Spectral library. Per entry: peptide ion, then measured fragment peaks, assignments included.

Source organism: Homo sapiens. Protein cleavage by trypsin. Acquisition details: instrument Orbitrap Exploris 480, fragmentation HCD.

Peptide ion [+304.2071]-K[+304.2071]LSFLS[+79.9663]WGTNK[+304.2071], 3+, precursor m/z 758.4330
110.071 19
112.076 9
120.081 20 imm(F)
136.076 8
138.091 8
183.150 9
195.113 11
230.170 54
297.156 10
305.215 34 tag ion
342.132 11
369.262 14 b1^2
376.253 12
388.290 20
418.299 20
425.804 8 b2^2
451.320 50 y1
469.321 22 b3^2
475.319 15
526.325 10
526.580 8
528.856 19
542.854 41 b4^2
552.367 18
553.678 10
554.342 9
565.364 25 y2
585.399 9
588.405 16
599.394 14 b5^2
633.907 35 b6-H3PO4^2
645.425 100
666.410 20 y3
712.950 10
713.453 16
719.768 8
723.432 46 y4
725.777 37 parent-H3PO4^3
726.110 60 parent-H3PO4^3+i
730.516 35
731.782 10
737.514 15 b1
850.600 10 b2
909.511 21 y5
928.577 9
929.590 11
973.581 8
978.532 22 y6-H3PO4
1001.595 14
1008.094 14
1008.595 20
1009.596 31
1010.097 49
1010.598 66
1019.610 20
1042.668 9
1091.621 12 y7-H3PO4
1110.681 8
1111.692 8
1297.773 8
1325.718 10 y9-H3PO4
1438.800 8 y10-H3PO4
1861.066 9
1863.068 14
Probability correct: 99%

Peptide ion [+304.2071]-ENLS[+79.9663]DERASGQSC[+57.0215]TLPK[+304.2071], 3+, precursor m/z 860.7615
110.071 9
230.171 21
232.177 4
233.180 5
305.215 12 tag ion
323.225 4
387.238 6
388.288 8
391.248 4
392.252 5
393.256 9
434.257 14 b1
451.319 16 y1
548.301 6 b2
548.373 91 y2
565.792 5 b7-H3PO4^2
635.406 8
661.385 7 b3
661.458 8 y3
730.406 5 b4-H3PO4
754.917 4 y11^2
755.413 5 y11^2+i
762.505 4 y4
810.932 4
811.988 7
819.434 24 y12^2
822.432 12
826.899 4
828.101 55 parent-H3PO4^3
828.434 100 parent-H3PO4^3+i
834.103 11
845.433 29 b5-H3PO4
863.445 4
889.411 5
902.918 5
911.426 9 b14-H3PO4^2
954.474 6
959.461 5
967.964 8 b15-H3PO4^2
968.466 13 b15-H3PO4^2+i
974.477 4 b6-H3PO4
1025.022 5 y16-H3PO4^2
1025.518 10 y16-H3PO4^2+i
1026.001 4
1062.510 6
1090.050 5
1090.500 4
1127.564 6
1147.071 4
1153.076 6
1155.083 9
1161.074 7
1161.580 25
1163.586 34
1171.082 4
1172.598 5
1477.733 4
1480.740 4
1481.741 6
1482.739 8
1779.808 4
1906.938 6
1935.932 7
2170.049 5
Probability correct: 95%

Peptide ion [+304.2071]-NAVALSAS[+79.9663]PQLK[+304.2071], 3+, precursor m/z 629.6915
110.071 7
115.087 5
139.087 7
167.082 19
195.077 9
198.124 3 int(PQ-CO)
210.124 7
226.119 11 int(PQ)
228.099 3
230.170 6
233.180 3
238.118 3
254.149 2
278.115 3
295.140 12
295.186 8
305.214 9 tag ion
307.140 13
323.134 6
323.226 2
330.703 7
337.730 4
366.177 4
386.748 6 y4-NH3^2
388.288 7
395.262 10 y4^2
419.257 13 b1
429.772 10 y5-H3PO4^2
443.770 3
450.317 4
451.320 69 y1
461.304 2
462.301 5 a2
465.290 9 y6-H3PO4^2
489.293 2
490.295 47 b2
535.321 12
557.831 6
561.370 9 a3
563.401 4
564.404 67 y2
588.364 4
589.363 59 b3
613.346 6
632.407 5 a4
659.396 6
660.400 100 b4
674.448 4 y3-H2O
675.437 20 y3-NH3
692.463 19 y3
745.489 6 a5
754.479 2
772.479 3
773.484 45 b5
789.516 12 y4
832.523 3 a6
842.506 10 b6-H2O
858.537 5 y5-H3PO4
860.515 19 b6
886.534 4
929.577 7 y6-H3PO4
931.557 3 b7
1000.574 12 b8-H3PO4
1016.610 4 y7-H3PO4
Probability correct: 99%

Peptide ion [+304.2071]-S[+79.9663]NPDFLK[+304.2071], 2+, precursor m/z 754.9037
110.071 37
120.081 15 imm(F)
155.082 6
167.082 7
173.150 5
175.119 7
185.092 5
226.119 5
230.170 37
233.181 9
241.094 6
248.194 15
258.146 7
272.172 5
305.215 44 tag ion
322.242 5
323.225 22
360.156 6 int(PDF)
374.236 31
376.253 6
388.288 15
392.246 11
451.320 88 y1
453.172 7
460.284 12
488.279 39 b2-H3PO4
506.290 10
508.343 9
548.377 6
550.388 5
564.404 43 y2
696.912 7
700.358 39 b4-H3PO4
705.916 100 parent-H3PO4^2
711.472 47 y3
714.922 49
718.370 10
767.434 6
819.434 5
826.500 8 y4
847.428 26 b5-H3PO4
865.439 6
905.545 5 y5-H2O
923.552 46 y5
946.484 5
960.510 18 b6-H3PO4
978.528 10
1037.598 8 y6
1106.619 13
1163.640 15
1181.661 10
1232.677 6
1236.688 7
1237.686 8
1249.692 22
1250.687 23
1252.696 11
1253.701 31
1254.703 39
1255.710 44
1268.701 5
1271.711 8
1272.714 10
1273.724 12
Probability correct: 99%

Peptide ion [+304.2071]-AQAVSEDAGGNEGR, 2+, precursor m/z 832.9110
112.087 4 imm(R-NH3)
115.087 3
136.062 3
138.055 3
138.145 3
152.057 6
158.092 4 y1-NH3
170.044 3
175.119 9 y1
177.973 3
202.533 3
230.170 7
232.141 14 y2
233.181 3
305.214 12 tag ion
342.414 3
348.256 11 a1
376.251 27 b1
476.316 4 a2
487.367 3
504.310 18 b2
532.247 3 y5
547.350 4 a3
575.346 20 b3
589.270 9 y6
595.740 3
644.333 3
660.305 100 y7
674.415 25 b4
735.391 5
751.896 7
761.445 5 b5
775.332 15 y8
783.907 5
823.904 4 parent-H2O^2
890.491 6 b6
959.030 3
978.998 3
991.407 22 y10
1005.516 16 b7
1090.475 16 y11
1133.575 3 b9
1161.517 16 y12
1257.765 3
1272.544 9 y13-NH3
1289.571 14 y13
1360.610 9
1432.644 4
1435.651 8
1486.647 6
1487.665 7
1490.673 6
1492.668 9
1503.684 28
1504.677 51
1507.687 35
1508.692 42
1509.697 56
Probability correct: 99%